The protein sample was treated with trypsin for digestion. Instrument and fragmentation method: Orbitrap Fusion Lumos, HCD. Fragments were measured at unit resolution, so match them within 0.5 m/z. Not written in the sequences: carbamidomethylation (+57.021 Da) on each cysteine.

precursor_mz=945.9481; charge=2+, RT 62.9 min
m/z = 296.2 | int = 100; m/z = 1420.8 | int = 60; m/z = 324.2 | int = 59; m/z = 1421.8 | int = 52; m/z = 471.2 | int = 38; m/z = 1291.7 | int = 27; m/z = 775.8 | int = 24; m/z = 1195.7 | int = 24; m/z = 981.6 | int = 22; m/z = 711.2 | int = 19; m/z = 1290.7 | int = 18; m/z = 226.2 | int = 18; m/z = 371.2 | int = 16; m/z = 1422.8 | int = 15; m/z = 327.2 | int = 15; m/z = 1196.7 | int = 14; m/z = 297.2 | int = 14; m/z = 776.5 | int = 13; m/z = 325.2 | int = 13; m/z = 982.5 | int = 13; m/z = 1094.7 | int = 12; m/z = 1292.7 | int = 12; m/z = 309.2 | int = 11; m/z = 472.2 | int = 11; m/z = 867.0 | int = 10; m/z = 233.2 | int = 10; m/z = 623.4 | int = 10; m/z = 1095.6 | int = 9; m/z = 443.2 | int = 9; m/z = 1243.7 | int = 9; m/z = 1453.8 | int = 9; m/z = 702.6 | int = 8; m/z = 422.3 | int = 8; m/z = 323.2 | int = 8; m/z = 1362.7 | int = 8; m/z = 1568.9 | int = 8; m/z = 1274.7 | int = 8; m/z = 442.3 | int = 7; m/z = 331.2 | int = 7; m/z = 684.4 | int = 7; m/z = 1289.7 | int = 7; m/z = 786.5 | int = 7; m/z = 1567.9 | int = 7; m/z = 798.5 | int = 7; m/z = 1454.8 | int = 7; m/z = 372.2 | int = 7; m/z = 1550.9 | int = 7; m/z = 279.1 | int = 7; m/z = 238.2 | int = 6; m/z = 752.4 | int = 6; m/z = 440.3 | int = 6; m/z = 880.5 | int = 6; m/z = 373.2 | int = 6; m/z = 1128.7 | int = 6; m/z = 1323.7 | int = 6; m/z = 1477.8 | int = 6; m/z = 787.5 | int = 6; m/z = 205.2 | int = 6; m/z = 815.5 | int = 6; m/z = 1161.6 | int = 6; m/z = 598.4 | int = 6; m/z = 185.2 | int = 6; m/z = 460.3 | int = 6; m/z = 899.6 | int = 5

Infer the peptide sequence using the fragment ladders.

The precursor appears at m/z 945.9481 with charge 2+; its neutral mass is 1889.882 Da.

The y-ion series, read from the C-terminus, with a start of 19.018 (water plus a proton):
y ion 331.2: +312.2 = maybe R + R
y ion 460.3: +129.1 = E
y ion 623.4: +163.1 = Y
y ion 752.4: +129.0 = E
y ion 880.5: +128.1 = K/Q
y ion 981.6: +101.1 = T
y ion 1094.7: +113.1 = L/I
y ion 1195.7: +101.0 = T
y ion 1323.7: +128.0 = K/Q
y ion 1420.8: +97.1 = P
y ion 1567.9: +147.1 = F
The whole peptide (MH+) lies 323.0 above the last y ion, matching tentatively C(+57.02) + Y, or H + W, order unknown

Stepping through the b ions from the N-terminus, beginning from a proton (1.007):
b2 324.2: +323.2 = tentatively C(+57.02) + Y, or H + W, order unknown
b3 471.2: +147.0 = F

Partial sequence: <gap 323.2>FP(K/Q)TLT(K/Q)EYE<gap 312.2>. I and L are not distinguished.

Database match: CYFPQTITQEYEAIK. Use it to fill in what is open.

- C[Carbamidomethyl]Y: calculated 323.094, observed 323.2
- AIK: calculated 312.216, observed 312.2
The whole peptide comes to 1889.887 Da, against 1889.882 measured.

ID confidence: 99%
Explained peaks: 331.2 y3 +AIK, 460.3 y4 +E, 623.4 y5 +Y, 752.4 y6 +E, 880.5 y7 +Q, 981.6 y8 +T, 1094.7 y9 +I, 1195.7 y10 +T, 598.4 y10++, 1323.7 y11 +Q, 1420.8 y12 +P, 711.2 y12++, 1567.9 y13 +F, 324.2 b2 +CY, 471.2 b3 +F, 442.3 y4-H2O, 1550.9 y13-NH3, 296.2 a2, 443.2 a3, 472.2 b3 M+1, 982.5 y8 M+1, 1095.6 y9 M+1, 1196.7 y10 M+1, 1421.8 y12 M+1, 1568.9 y13 M+1